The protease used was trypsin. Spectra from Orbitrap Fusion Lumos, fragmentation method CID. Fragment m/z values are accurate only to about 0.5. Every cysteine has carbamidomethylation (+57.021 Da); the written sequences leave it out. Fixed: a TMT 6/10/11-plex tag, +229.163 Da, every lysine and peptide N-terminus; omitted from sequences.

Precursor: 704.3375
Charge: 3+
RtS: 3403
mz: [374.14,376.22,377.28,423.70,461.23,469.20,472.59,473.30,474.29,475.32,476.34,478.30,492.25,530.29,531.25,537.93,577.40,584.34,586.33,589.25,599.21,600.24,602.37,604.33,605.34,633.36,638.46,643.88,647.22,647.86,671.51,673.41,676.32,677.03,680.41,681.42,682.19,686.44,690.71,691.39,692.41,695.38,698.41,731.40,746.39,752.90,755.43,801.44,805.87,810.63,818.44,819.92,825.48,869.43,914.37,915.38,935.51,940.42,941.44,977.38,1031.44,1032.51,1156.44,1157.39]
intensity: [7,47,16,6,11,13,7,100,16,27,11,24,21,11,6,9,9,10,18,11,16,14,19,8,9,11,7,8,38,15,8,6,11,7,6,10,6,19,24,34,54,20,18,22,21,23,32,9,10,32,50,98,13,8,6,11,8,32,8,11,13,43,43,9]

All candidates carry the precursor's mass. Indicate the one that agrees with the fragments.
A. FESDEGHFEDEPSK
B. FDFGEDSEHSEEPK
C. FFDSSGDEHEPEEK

Final answer: B, FDFGEDSEHSEEPK. Matched b and y ions stand at 3 for A, 18 for B and 4 for C.

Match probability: 99%
Explained peaks:
| m/z | ion |
|---|---|
| 376.22 | y1 |
| 473.30 | y2 |
| 602.37 | y3 |
| 731.40 | y4 |
| 818.44 | y5 |
| 478.30 | y6++ |
| 586.33 | y8++ |
| 643.88 | y9++ |
| 472.59 | y10+++ |
| 810.63 | y12++ |
| 492.25 | b2 |
| 825.48 | b5 |
| 940.42 | b6 |
| 1156.44 | b8 |
| 647.22 | b9++ |
| 690.71 | b10++ |
| 755.43 | b11++ |
| 819.92 | b12++ |
| 584.34 | y3-H2O |
| 577.40 | y8-H2O++ |
| 638.46 | b9-H2O++ |
| 746.39 | b11-H2O++ |
| 801.44 | y5-NH3 or y12-H2O++ |
| 698.41 | prec-H2O+++ |
| 941.44 | b6 isotope |
| 1157.39 | b8 isotope |